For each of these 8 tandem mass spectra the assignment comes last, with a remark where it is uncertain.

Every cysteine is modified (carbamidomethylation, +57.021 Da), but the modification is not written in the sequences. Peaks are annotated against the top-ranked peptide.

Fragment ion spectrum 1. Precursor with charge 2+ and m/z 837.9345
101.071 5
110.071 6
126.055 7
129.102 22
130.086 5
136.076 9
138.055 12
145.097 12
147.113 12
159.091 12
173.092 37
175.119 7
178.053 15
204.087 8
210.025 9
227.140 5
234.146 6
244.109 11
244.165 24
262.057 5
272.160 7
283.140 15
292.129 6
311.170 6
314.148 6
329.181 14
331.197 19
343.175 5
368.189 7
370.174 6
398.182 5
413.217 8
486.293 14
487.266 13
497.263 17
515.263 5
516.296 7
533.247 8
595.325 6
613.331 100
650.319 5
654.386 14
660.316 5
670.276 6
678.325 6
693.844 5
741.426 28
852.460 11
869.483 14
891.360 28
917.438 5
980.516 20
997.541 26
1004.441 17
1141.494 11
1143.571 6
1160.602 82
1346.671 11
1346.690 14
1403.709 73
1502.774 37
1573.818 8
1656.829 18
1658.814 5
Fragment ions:
147.113 → y1+
244.165 → y2+
331.197 → y3+
613.331 → y6+
741.426 → y7+
869.483 → y8+
997.541 → y9+
1160.602 → y10+
1346.690 → y11+
1403.709 → y12+
1502.774 → y13+
1573.818 → y14+
173.092 → b2+
272.160 → b3+
329.181 → b4+
515.263 → b5+
678.325 → b6+
129.102 → y1-H2O+
130.086 → y1-NH3+
227.140 → y2-NH3+
595.325 → y6-H2O+
852.460 → y8-NH3+
980.516 → y9-NH3+
1143.571 → y10-NH3+
693.844 → y12-NH3++
311.170 → b4-H2O+
660.316 → b6-H2O+
145.097 → a2+
487.266 → a5+
244.109 → internal GW
283.140 → internal PGQ
292.129 → internal YQ
343.175 → internal VGW
370.174 → internal PGQS
101.071 → Q immonium
136.076 → Y immonium
159.091 → W immonium
Proposed sequence: TAVGWYQQKPGQSPK
Match probability: 75%
Alternative assignments: none

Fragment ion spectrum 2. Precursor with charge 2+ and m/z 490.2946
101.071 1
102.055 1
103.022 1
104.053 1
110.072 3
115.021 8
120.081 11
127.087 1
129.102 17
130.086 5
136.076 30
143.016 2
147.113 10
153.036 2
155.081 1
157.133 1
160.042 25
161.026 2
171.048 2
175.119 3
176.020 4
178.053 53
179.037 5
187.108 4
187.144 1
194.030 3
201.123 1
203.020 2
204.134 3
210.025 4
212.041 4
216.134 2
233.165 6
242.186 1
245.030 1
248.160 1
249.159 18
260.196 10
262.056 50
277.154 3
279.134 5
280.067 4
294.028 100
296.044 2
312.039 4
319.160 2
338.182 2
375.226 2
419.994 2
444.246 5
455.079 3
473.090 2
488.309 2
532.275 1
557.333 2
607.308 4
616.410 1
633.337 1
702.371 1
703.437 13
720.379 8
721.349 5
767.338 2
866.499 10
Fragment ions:
147.113 → y1+
260.196 → y2+
375.226 → y3+
488.309 → y4+
616.410 → y5+
703.437 → y6+
866.499 → y7+
277.154 → b2+
129.102 → y1-H2O+
130.086 → y1-NH3+
242.186 → y2-H2O+
702.371 → b6-H2O+
249.159 → a2+
444.246 → internal SKLD
136.076 → Y immonium
Proposed sequence: IYSKLDIK
Match probability: 98%
Alternative assignments: none
Theoretical neutral mass: 978.5750 Da
Cleavages seen: 7 of 7

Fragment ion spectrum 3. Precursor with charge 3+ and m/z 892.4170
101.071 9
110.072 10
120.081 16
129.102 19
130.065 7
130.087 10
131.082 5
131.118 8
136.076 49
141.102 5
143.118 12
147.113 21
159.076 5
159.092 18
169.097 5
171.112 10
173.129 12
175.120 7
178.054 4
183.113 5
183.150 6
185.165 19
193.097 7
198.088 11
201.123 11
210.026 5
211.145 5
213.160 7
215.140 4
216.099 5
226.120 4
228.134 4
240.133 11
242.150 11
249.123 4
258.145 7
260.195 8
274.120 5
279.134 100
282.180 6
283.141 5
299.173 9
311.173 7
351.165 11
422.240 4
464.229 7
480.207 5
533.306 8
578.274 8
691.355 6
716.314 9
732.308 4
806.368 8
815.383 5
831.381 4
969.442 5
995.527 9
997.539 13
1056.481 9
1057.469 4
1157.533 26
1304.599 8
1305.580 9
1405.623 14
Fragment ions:
175.120 → y1+
716.314 → y5+
815.383 → y6+
969.442 → b9+
1056.481 → b10+
101.071 → Q immonium
120.081 → F immonium
136.076 → Y immonium
Proposed sequence: SSSTAYMQLSSLISEDSAVYFCAR as its M+2 isotope
Match probability: 50%
Alternative assignments: none

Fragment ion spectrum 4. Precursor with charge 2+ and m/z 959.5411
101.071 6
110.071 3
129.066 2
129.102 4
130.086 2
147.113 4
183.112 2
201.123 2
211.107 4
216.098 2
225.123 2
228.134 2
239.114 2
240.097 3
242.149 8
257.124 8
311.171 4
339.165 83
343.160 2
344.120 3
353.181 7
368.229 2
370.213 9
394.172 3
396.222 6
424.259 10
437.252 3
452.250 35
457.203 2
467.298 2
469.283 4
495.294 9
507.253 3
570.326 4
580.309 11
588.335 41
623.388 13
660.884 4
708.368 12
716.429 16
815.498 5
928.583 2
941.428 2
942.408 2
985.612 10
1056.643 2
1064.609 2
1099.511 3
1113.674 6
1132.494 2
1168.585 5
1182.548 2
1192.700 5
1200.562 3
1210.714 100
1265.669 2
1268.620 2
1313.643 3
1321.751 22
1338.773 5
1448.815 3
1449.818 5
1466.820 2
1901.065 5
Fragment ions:
147.113 → y1+
588.335 → y6+
716.429 → y7+
815.498 → y8+
928.583 → y9+
242.149 → b2+
129.102 → y1-H2O+
130.086 → y1-NH3+
570.326 → y6-H2O+
225.123 → b2-NH3+
1466.820 → b14-H2O+
101.071 → Q immonium
110.071 → H immonium
Proposed sequence: IQLHQSGPELVKPGTSVK
Match probability: 90%
Alternative assignments: none
Theoretical neutral mass: 1917.0684 Da
Cleavages seen: 6 of 17
Organism: Mus musculus

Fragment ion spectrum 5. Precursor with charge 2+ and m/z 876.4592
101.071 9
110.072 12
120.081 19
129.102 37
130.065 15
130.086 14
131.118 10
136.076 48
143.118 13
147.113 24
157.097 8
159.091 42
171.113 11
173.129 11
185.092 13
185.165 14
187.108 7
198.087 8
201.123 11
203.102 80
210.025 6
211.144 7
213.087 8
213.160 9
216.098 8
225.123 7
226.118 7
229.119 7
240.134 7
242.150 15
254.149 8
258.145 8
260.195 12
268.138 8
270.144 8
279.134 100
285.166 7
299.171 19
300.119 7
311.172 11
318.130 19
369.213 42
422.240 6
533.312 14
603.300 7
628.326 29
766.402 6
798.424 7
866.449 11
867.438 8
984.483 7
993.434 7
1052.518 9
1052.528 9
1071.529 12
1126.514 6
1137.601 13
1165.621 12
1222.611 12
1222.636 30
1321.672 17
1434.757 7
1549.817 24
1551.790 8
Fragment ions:
203.102 → y2+
318.130 → y3+
285.166 → b2+
866.449 → b8+
1052.528 → b9+
1165.621 → b10+
1222.636 → b11+
1549.817 → b14+
185.092 → y2-H2O+
300.119 → y3-H2O+
268.138 → b2-NH3+
603.300 → b11-NH3++
766.402 → b14-H2O++
101.071 → a1+
299.171 → internal QGL
159.091 → W immonium
Proposed sequence: QRPGQGLEWIGVIDPS
Match probability: 85%
Alternative assignments: none
Theoretical neutral mass: 1750.9002 Da
Cleavages seen: 7 of 15

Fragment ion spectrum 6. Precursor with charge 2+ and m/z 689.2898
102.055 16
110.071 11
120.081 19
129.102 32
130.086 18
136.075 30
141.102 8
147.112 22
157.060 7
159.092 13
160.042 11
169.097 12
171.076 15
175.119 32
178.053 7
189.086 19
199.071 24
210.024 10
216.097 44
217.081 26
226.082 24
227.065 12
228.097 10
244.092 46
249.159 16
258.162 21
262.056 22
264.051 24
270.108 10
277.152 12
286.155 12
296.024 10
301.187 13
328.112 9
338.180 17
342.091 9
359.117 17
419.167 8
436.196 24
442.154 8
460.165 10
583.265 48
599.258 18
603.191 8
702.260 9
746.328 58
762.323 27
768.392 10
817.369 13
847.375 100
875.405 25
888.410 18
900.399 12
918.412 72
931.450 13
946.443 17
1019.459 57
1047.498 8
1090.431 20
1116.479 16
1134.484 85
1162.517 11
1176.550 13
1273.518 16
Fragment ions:
175.119 → y1+
817.369 → y6+
918.412 → y7+
1019.459 → y8+
1134.484 → y9+
244.092 → b2+
359.117 → b3+
460.165 → b4+
900.399 → y7-H2O+
1116.479 → y9-H2O+
226.082 → b2-H2O+
227.065 → b2-NH3+
342.091 → b3-NH3+
442.154 → b4-H2O+
216.097 → a2+
102.055 → E immonium
120.081 → F immonium
136.075 → Y immonium
Proposed sequence: NEDTTTYFCAR
Match probability: 75%
Alternative assignments: none

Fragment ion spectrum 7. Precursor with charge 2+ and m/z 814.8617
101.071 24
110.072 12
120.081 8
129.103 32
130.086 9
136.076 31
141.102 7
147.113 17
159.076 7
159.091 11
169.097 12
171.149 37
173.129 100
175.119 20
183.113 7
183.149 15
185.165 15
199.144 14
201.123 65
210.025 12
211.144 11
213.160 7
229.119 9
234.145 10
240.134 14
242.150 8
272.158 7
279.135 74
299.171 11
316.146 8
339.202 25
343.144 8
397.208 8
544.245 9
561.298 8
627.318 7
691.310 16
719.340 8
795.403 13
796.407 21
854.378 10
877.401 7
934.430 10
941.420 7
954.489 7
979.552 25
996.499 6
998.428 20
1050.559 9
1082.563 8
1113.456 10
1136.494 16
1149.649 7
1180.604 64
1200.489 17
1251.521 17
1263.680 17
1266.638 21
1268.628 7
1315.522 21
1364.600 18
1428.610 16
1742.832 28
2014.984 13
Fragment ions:
147.113 → y1+
234.145 → y2+
397.208 → y3+
544.245 → y4+
691.310 → y5+
854.378 → y6+
998.428 → y8+
1113.456 → y9+
1200.489 → y10+
1315.522 → y11+
1428.610 → y12+
201.123 → b2+
129.103 → y1-H2O+
130.086 → y1-NH3+
627.318 → y5-CH4SO+
934.430 → y8-CH4SO+
1136.494 → y10-CH4SO+
1251.521 → y11-CH4SO+
1364.600 → y12-CH4SO+
183.113 → b2-H2O+
173.129 → a2+
120.081 → F immonium
136.076 → Y immonium
Proposed sequence: TVLDSDGSYFM[+15.9949]YSK
Match probability: 99%
Alternative assignments: none
Theoretical neutral mass: 1627.7076 Da
Cleavages seen: 11 of 13

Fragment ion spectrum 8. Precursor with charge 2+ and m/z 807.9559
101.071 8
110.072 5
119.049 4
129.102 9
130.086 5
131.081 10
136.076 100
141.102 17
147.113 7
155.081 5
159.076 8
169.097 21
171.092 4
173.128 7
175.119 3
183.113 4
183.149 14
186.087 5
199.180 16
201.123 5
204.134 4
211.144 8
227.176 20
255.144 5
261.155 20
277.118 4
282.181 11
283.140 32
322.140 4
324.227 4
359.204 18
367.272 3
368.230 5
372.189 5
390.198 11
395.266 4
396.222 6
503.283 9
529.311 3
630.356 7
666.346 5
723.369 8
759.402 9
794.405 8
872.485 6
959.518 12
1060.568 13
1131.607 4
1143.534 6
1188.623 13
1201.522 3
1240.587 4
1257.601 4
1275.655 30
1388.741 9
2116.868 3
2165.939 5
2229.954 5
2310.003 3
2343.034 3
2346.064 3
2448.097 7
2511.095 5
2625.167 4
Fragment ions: nothing assigned
Proposed sequence: unknown

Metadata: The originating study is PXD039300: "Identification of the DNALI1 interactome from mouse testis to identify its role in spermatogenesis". The sample was prepared from Mus musculus. The digesting enzyme was trypsin. Fragment peaks have been charge-reduced to 1+ wherever their charge could be determined.